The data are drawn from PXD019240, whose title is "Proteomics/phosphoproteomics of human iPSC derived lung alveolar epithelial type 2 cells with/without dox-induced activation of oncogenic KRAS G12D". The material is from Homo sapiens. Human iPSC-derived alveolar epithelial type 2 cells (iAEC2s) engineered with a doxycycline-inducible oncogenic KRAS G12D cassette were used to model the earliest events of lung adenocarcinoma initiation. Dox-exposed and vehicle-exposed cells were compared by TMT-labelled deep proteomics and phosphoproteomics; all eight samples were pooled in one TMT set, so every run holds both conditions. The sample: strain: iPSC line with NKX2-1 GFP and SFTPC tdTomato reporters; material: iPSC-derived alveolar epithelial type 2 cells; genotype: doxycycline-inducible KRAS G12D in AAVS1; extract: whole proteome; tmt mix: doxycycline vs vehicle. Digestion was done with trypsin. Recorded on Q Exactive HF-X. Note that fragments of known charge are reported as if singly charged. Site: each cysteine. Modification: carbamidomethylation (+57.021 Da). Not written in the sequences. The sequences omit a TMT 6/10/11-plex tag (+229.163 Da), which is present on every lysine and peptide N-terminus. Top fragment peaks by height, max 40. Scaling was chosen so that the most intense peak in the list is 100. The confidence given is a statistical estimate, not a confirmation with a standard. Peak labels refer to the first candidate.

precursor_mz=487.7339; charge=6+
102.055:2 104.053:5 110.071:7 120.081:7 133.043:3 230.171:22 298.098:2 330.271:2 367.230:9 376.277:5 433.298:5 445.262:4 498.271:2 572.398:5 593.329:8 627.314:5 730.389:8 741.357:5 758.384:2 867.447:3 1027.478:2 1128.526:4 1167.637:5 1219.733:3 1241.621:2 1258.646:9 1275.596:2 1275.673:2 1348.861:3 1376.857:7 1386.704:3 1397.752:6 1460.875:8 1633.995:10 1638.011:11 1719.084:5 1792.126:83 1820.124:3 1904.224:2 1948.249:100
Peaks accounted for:
| m/z | ion |
|---|---|
| 376.277 | y1 |
| 433.298 | y2 |
| 593.329 | y3 |
| 730.389 | y4 |
| 867.447 | y5 |
| 1027.478 | y6 |
| 1128.526 | y7 |
| 1275.596 | y8 |
| 367.230 | b1 |
| 498.271 | b2 |
| 627.314 | b3 |
| 741.357 | b4 |
| 1258.646 | b6 |
| 1386.704 | b7 |
| 758.384 | b8 2+ |
| 1241.621 | b6-NH3 |
| 102.055 | Imm-E |
| 104.053 | Imm-M |
| 110.071 | Imm-H |
| 120.081 | Imm-F |
| 133.043 | Imm-C(cam) |
| 230.171 | cleaved tag |
Suggested sequence: HMENCKQEMFTCHHCGK
Certainty: 99%
Other contenders: none close
PTMs: only the fixed ones | Elemental formula: C113[13C]12H196N33[15N]3O34S5 | Monoisotopic mass: 2920.3632 Da | Precursor mass error: -1.2 ppm | Explained intensity: 31% | Backbone bonds with an ion: 15 of 16 | Protein: Zinc finger protein 512 (ZNF512, Q96ME7) | Residues: 188-204 | Organism: Homo sapiens | Order taken from the database: C5-K6